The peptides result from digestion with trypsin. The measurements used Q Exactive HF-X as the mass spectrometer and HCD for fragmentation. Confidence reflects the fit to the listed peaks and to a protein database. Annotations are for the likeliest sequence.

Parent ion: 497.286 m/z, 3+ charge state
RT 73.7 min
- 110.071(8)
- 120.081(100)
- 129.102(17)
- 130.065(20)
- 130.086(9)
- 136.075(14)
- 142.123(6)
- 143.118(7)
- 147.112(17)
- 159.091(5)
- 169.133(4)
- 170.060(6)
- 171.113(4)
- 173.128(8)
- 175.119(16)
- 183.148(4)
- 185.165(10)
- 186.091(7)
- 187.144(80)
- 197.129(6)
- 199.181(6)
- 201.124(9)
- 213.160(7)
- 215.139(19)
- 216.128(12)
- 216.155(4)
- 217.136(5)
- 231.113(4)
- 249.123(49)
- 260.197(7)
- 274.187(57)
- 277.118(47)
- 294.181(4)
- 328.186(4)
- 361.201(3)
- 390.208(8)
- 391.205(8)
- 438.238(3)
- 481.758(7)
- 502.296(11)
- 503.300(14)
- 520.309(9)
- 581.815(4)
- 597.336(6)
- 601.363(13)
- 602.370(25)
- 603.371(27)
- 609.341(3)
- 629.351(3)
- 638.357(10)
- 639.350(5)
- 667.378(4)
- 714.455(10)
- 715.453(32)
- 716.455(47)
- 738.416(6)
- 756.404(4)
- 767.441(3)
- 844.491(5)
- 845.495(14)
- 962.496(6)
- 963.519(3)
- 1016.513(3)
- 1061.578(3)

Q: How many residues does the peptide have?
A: 13 residues.

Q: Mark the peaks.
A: [(147.112, "y1 +K"), (260.197, "y2 +L"), (520.309, "y4 +PY"), (667.378, "y5 +F"), (738.416, "y6 +A"), (438.238, "y7++ +H"), (962.496, "y8 +S"), (481.758, "y8++"), (1061.578, "y9 +V"), (581.815, "y10++ +T"), (638.357, "y11++ +L"), (215.139, "b2 +TI"), (129.102, "y1-H2O"), (130.086, "y1-NH3"), (361.201, "y6-NH3++"), (629.351, "y11-H2O++"), (197.129, "b2-H2O"), (187.144, "a2"), (110.071, "immonium H"), (120.081, "immonium F"), (136.075, "immonium Y")]

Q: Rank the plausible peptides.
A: TILTVSHAFPYLK
Assignment confidence: 99%
Alternative assignments: none

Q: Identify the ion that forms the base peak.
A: m/z 120.081 = immonium F; the immonium ion of phenylalanine.

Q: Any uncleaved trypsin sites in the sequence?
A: Count: 0.

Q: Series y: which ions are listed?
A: y1, y2, y4, y5, y6, y7, y8, y9, y10 and y11.

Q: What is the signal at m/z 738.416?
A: m/z 738.416 represents y6, namely the last 6 residues (AFPYLK), charge 1+.